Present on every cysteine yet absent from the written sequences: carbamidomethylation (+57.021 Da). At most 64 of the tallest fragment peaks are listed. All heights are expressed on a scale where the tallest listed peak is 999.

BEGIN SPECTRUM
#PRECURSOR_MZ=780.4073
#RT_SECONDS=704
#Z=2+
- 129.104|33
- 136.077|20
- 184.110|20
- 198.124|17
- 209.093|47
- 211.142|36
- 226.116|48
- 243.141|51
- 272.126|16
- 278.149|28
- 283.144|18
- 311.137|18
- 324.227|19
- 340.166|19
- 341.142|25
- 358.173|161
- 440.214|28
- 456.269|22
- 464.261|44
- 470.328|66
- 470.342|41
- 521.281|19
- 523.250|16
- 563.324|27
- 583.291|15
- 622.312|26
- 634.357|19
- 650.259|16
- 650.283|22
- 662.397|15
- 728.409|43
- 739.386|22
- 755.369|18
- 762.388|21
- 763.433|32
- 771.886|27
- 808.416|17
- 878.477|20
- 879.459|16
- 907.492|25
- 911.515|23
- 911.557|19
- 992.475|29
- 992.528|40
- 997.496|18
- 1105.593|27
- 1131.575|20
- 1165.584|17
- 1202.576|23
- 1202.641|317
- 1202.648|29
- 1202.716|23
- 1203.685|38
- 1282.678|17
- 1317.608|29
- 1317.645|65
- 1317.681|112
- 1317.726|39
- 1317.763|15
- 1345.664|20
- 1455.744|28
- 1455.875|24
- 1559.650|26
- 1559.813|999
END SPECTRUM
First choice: NKDPLNDTVVSVMK
Posterior probability: 0.99
Monoisotopic mass: 1558.8025 Da | Bonds covered: 9 of 13 | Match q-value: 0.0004 | Neutral mass: 1558.800 Da
Marked peaks:
y2 278.149
y4 464.261
y5 563.324
y6 662.397
y7 763.433
y8 878.477
y10 1105.593
y11 1202.648
y12 1317.681
b2 243.141
b3 358.173
b9 997.496
b12 1282.678
y1-H2O 129.104
b2-NH3 226.116
b3-H2O 340.166
b3-NH3 341.142
b11-H2O 1165.584
b11-H2O^2 583.291
prec-NH3^2 771.886
prec 1559.813
int(DPLN) 440.214

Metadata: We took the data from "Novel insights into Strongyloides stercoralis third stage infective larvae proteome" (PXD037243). The sample analysed here came from Strongyloides stercoralis. Conditions of this sample: material: infective third-stage larvae (iL3); time: 3 days agar plate culture; extract: RapiGest SF in TEAB lysate, tryptic digest. The protease used was trypsin. Spectra from TripleTOF 5600.